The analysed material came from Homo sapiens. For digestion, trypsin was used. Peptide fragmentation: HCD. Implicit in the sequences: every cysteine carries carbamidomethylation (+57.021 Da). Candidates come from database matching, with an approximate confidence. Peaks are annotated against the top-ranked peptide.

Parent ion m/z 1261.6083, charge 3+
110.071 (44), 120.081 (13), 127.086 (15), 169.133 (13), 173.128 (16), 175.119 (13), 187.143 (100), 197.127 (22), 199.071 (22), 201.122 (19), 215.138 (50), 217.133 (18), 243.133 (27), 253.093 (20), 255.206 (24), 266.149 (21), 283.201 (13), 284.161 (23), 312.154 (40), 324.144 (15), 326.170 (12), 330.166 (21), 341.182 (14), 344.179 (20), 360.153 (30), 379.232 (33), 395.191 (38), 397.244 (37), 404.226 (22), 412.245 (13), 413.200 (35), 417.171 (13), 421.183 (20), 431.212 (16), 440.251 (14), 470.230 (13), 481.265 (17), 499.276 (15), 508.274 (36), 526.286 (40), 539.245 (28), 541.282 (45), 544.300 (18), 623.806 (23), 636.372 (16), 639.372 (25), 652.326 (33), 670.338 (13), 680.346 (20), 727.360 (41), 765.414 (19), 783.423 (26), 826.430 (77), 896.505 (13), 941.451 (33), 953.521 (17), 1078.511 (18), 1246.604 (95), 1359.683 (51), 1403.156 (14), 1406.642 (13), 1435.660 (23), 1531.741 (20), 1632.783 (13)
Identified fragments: y1 +R = 175.119, y3 +QT = 404.226, y4 +H = 541.282, y5 +W = 727.360, y6 +V = 826.430, y7 +D = 941.451, y8 +H = 1078.511, y10 +PA = 1246.604, y10 2+ = 623.806, y11 +I = 1359.683, y11 2+ = 680.346, y13 +GD = 1531.741, y14 +T = 1632.783, y24 2+ = 1406.642, b2 +TL = 215.138, b3 +E = 344.179, b4 +S = 431.212, b5 +L = 544.300, b2-H2O = 197.127, b3-H2O = 326.170, b4-H2O = 413.200, b5-H2O = 526.286, b6-H2O = 639.372, b8-H2O = 783.423, b9-H2O = 896.505, b10-H2O = 953.521, a2 = 187.143, int(SL-CO) = 173.128, int(SL) = 201.122, int(LE) = 243.133, int(HD) = 253.093, int(LES-H2O) = 312.154, int(WH) = 324.144, int(LES) = 330.166, int(PFD) = 360.153, int(PAHD) = 421.183, immonium H = 110.071, immonium F = 120.081
Likeliest peptide: TLESLLSGLGPAGPFDM(ox)VYWTGDIPAHDVWHQTR
Certainty: 90%
Lower-ranked matches: none found
Modifications: oxidation on M17; Theoretical neutral mass: 3781.8199 Da; Precursor error: -4.4 ppm; Explained intensity: 68%; From protein: Sphingomyelin phosphodiesterase (SMPD1, P17405); Organism: Homo sapiens; Residues the ladder does not order: T1-L2, L6-G10, P11-W20, G22-D23, P25-A26, Q32-T33